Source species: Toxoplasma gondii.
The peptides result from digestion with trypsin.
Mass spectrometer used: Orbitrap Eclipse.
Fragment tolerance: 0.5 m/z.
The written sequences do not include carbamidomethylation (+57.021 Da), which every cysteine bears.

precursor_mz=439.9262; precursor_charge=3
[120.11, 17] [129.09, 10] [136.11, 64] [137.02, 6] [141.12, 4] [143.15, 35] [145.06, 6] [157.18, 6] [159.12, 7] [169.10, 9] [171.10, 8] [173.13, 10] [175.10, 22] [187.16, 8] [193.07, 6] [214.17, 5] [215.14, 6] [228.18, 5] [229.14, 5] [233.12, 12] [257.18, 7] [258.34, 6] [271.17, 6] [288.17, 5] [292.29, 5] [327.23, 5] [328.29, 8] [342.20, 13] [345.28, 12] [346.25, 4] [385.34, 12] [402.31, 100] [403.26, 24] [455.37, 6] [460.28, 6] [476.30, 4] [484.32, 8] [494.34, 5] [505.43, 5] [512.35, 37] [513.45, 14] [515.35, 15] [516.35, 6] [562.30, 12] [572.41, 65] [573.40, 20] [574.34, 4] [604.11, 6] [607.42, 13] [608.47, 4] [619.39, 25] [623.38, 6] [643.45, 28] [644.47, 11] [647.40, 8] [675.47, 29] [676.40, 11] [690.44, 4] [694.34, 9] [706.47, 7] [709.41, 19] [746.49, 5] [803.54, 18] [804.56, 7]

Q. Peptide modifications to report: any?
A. None.

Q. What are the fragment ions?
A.
mz,ion
175.10,y1 +R
288.17,y2 +L
345.28,y3 +G
173.13,y3(2+)
402.31,y4 +G
515.35,y5 +I
572.41,y6 +G
643.45,y7 +A
342.20,b4
455.37,b5 +I
228.18,b5(2+)
512.35,b6 +G
675.47,b7 +Y
746.49,b8 +A
803.54,b9 +G
157.18,y1-H2O
327.23,y3-H2O
328.29,y3-NH3
385.34,y4-NH3
494.34,b6-H2O
136.11,Y immonium
403.26,y4+i
513.45,b6+i
516.35,y5+i
573.40,y6+i
644.47,y7+i
676.40,b7+i
804.56,b9+i

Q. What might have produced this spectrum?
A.
1) KAAAIGYAGIGGLR (0.99)

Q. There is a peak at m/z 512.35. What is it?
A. Ion: b6. m/z: 512.35. Corresponds to the first 6 residues (KAAAIG), charge 1+.

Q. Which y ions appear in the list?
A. y1, y2, y3, y4, y5, y6 and y7.

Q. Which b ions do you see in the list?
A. b4, b5, b6, b7, b8 and b9.